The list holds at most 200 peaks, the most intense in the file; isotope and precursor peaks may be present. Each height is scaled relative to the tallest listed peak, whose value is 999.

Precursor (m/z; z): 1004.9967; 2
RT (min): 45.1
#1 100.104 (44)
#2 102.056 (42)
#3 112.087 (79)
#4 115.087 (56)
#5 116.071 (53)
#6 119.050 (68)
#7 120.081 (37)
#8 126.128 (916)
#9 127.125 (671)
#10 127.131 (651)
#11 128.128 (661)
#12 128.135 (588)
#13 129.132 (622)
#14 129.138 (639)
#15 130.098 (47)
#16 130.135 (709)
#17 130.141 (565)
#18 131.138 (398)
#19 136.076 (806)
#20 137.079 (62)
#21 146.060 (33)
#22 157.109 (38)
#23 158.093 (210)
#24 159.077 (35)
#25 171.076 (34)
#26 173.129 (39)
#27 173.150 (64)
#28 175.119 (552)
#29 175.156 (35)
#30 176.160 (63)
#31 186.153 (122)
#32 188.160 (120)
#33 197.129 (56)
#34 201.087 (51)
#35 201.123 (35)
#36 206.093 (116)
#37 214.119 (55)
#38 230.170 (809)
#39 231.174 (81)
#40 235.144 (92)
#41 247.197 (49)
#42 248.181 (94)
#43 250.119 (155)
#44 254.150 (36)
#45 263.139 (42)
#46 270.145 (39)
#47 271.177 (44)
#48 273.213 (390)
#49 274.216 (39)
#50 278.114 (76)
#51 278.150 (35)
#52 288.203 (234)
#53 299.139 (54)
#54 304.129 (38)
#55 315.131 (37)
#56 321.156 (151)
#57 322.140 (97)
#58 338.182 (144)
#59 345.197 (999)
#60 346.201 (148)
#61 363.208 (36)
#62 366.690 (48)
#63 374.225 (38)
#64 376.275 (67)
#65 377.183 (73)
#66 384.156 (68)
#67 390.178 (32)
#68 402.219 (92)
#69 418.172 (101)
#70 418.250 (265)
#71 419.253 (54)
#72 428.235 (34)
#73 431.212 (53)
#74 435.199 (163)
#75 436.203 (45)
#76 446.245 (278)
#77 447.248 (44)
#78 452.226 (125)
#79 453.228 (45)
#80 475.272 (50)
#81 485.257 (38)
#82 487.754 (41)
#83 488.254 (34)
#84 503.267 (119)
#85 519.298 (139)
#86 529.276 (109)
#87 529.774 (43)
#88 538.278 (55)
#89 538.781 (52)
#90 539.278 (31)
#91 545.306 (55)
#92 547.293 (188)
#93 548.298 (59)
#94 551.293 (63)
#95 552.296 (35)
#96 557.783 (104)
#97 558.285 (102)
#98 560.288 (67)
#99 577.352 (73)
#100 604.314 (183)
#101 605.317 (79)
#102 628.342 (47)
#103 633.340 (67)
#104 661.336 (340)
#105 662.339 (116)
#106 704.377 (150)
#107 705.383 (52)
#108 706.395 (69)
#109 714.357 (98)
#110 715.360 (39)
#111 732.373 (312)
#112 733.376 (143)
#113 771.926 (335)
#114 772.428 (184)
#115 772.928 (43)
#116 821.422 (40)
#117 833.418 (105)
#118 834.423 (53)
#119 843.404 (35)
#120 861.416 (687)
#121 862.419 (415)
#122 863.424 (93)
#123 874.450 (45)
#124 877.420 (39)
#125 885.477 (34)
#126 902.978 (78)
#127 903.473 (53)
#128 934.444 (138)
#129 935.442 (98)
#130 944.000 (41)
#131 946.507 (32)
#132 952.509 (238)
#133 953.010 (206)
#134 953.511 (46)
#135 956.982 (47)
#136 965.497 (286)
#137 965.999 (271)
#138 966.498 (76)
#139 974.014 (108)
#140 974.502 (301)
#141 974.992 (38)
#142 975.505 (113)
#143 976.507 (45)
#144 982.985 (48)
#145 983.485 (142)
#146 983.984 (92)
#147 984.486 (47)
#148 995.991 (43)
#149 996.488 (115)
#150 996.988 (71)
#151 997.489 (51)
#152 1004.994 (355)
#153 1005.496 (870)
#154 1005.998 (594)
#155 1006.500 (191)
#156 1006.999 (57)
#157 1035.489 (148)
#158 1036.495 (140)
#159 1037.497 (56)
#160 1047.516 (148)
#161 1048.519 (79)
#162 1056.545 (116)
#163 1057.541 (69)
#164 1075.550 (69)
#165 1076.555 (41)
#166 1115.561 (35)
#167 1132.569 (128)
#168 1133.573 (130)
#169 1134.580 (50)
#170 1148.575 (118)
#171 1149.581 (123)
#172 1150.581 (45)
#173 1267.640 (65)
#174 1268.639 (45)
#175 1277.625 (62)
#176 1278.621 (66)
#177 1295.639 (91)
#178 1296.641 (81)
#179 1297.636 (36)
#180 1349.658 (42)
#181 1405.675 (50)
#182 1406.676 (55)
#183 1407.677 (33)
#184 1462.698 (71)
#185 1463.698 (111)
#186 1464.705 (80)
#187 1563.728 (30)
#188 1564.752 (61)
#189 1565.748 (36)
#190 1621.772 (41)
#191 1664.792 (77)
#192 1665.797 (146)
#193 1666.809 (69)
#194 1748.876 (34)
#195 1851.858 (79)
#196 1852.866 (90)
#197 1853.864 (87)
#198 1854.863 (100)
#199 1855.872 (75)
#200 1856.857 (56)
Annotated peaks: y1 175.119, y2 338.182, y3 452.226, y4 551.293, y5 714.357, y6 877.420, y7 934.444, y8 1035.489, y9 1148.575, y10 1277.625, y12 1405.675, y13 1462.698, y15 1664.792, b1 345.197, b2 446.245, b3 547.293, b4 604.314, b5 661.336, b6 732.373, b7 861.416, b8 974.502, b9 1075.550, b10 1132.569, b11 1295.639, y1-H2O 157.109, y1-NH3 158.093, y2-NH3 321.156, y3-NH3 435.199, b2-H2O 428.235, b7-H2O 843.404, a2 418.250, a3 519.298, a5 633.340, a6 704.377, a7 833.418, a8 946.507, a11 1267.640, prec-H2O^2 995.991, prec-NH3^2 996.488, prec^2 1004.994, int(TG) 159.077, int(AE) 201.087, int(VN) 214.119, int(YV-CO) 235.144, int(NY-CO) 250.119, int(YV) 263.139, int(NY) 278.114, int(TGY-H2O) 304.129, int(GGAE) 315.131, int(TGY) 322.140, int(YVN) 377.183, int(GYY) 384.156, Imm-E 102.056, Imm-R-NH3 112.087, Imm-Y 136.076, cleaved tag 230.170, reporter 126.128, reporter 127.125, reporter 127.131, reporter 128.128, reporter 128.135, reporter 129.132, reporter 129.138, reporter 130.135, reporter 130.141, reporter 131.138, Imm-Y isotope 137.079, cleaved tag isotope 231.174, b1 isotope 346.201, a2 isotope 419.253, y3-NH3 isotope 436.203, b2 isotope 447.248, y3 isotope 453.228, b3 isotope 548.298, y4 isotope 552.296, b4 isotope 605.317, b5 isotope 662.339, a6 isotope 705.383, y5 isotope 715.360, b6 isotope 733.376, a7 isotope 834.423, b7 isotope 862.419, b7 2nd isotope 863.424, y7 isotope 935.442, b8 isotope 975.505, b8 2nd isotope 976.507, prec-NH3^2 isotope 996.988, prec-NH3^2 2nd isotope 997.489, y8 isotope 1036.495, y8 2nd isotope 1037.497, b9 isotope 1076.555, b10 isotope 1133.573, b10 2nd isotope 1134.580, y9 isotope 1149.581, y9 2nd isotope 1150.581, a11 isotope 1268.639, y10 isotope 1278.621, b11 isotope 1296.641, b11 2nd isotope 1297.636, y12 isotope 1406.676, y12 2nd isotope 1407.677, y13 isotope 1463.698, y13 2nd isotope 1464.705, y15 isotope 1665.797, y15 2nd isotope 1666.809
Potential peptides:
  [+229.1629]-DTTGGAEITGYYVNYR [very high, 99%]
Molecular formula: C86[13C]4H134N21[15N]O30
Calculated monoisotopic mass: 2007.9741 Da
Share of listed intensity explained: 68%
Backbone bonds with an ion: 15 of 15
Protein match: Myomesin-1 (Myom1, Q62234)
Observed mass: 2007.979 Da
Cleavage: one end was not made by the enzyme

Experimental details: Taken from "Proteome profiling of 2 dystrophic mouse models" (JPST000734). This one is from Mus musculus. Conditions of this sample: strain: C57BL/6 background; material: tibialis anterior muscle; health: mixed: healthy and Duchenne muscular dystrophy models; time: 16 weeks of age; multiplexed genotypes: wild type, mdx, mdx52 (3 mice each); fraction: IEF fraction 30. The peptides result from digestion with trypsin. Recorded with HCD fragmentation (instrument: Q Exactive).